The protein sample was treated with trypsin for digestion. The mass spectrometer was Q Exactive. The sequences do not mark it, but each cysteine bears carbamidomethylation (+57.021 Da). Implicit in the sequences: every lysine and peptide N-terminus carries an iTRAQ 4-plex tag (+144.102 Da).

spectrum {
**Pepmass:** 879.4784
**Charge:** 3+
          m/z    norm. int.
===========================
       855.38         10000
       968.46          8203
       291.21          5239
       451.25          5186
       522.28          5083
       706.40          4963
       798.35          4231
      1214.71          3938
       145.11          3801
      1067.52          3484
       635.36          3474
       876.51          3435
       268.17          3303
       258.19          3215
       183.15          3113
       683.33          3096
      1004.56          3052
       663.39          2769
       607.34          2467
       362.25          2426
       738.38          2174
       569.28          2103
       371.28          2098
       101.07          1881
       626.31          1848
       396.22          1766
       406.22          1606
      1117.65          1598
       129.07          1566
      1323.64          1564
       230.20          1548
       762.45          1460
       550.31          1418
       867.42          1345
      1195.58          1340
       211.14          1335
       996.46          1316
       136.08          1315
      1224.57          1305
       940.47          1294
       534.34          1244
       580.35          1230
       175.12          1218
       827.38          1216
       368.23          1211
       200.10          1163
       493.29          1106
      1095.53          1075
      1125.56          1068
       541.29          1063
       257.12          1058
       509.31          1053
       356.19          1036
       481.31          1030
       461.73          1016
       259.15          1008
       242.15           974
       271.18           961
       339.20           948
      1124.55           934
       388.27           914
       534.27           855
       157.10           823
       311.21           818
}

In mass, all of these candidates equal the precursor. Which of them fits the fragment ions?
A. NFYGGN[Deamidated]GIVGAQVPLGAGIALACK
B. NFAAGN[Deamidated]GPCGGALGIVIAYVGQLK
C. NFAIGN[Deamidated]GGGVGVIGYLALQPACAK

Answer A: NFYGGN[Deamidated]GIVGAQVPLGAGIALACK.

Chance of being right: 0.99
Peak assignments: 291.21 y1 +K, 451.25 y2 +C, 522.28 y3 +A, 635.36 y4 +L, 706.40 y5 +A, 876.51 y7 +GI, 1004.56 y9 +GA, 1117.65 y10 +L, 1214.71 y11 +P, 259.15 b1 +N, 406.22 b2 +F, 569.28 b3 +Y, 626.31 b4 +G, 683.33 b5 +G, 798.35 b6 +N[Deamidated], 855.38 b7 +G, 968.46 b8 +I, 1067.52 b9 +V, 1124.55 b10 +G, 1195.58 b11 +A, 1323.64 b12 +Q, 541.29 a3, 827.38 a7, 940.47 a8, 129.07 int GA, 157.10 int VG, 183.15 int PL-CO, 200.10 int AQ, 211.14 int PL, 242.15 int LGA, 257.12 int GAQ, 268.17 int PLG, 339.20 int PLGA, 356.19 int VGAQ, 396.22 int AQVP, 509.31 int PLGAGI, 101.07 imm. Q, 136.08 imm. Y, 145.11 whole tag, 1125.56 b10+i